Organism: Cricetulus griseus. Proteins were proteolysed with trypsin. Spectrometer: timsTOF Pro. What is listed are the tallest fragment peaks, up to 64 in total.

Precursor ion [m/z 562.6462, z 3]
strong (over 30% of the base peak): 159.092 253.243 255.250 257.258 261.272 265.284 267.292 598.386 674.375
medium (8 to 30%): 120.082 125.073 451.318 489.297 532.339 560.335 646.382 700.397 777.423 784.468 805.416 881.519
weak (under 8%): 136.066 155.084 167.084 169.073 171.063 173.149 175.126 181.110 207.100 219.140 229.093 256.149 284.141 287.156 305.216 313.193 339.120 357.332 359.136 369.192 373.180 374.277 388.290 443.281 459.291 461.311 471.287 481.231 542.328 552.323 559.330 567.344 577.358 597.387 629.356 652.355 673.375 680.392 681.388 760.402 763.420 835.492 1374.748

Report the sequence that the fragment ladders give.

Charge 3+ and m/z 562.6462 put the neutral mass of the precursor at 1684.917 Da.

Reading from the C-terminal end, the y series starts at water plus a proton (19.018):
y1 451.318: +432.300 = K(+304.21)
y2 598.386: +147.068 = F
y3 784.468: +186.082 = W
y4 881.519: +97.051 = P
Step from the final y ion to the whole peptide (MH+): 804.41 = residues left unassigned

Reading from the N-terminal end, the b series starts at a proton (1.007):
b2 489.297: +488.290 = a gap (could be P + S, after taking off the terminal +304.21, in either order)
b3 560.335: +71.038 = A
b4 674.375: +114.040 = N
b5 805.416: +131.041 = M

Reading, N- to C-terminus: [gap 488.290]ANMPWFK[TMTpro] (unresolved stretches are given as masses).

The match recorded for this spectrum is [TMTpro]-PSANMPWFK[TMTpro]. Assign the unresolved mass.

[TMTpro]-PS weighs 488.292, for the gap of 488.290.
Its calculated mass is 1684.926 Da, and the precursor gives 1684.917.

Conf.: high, 99%
Peak assignments: y1 at 451.32 | y2 at 598.39 | y3 at 784.47 | y4 at 881.52 | b2 at 489.30 | b3 at 560.34 | b4 at 674.38 | b5 at 805.42 | b2-H2O at 471.29 | b3-H2O at 542.33 | a3 at 532.34 | a4 at 646.38 | a5 at 777.42 | imm. F at 120.08 | imm. W at 159.09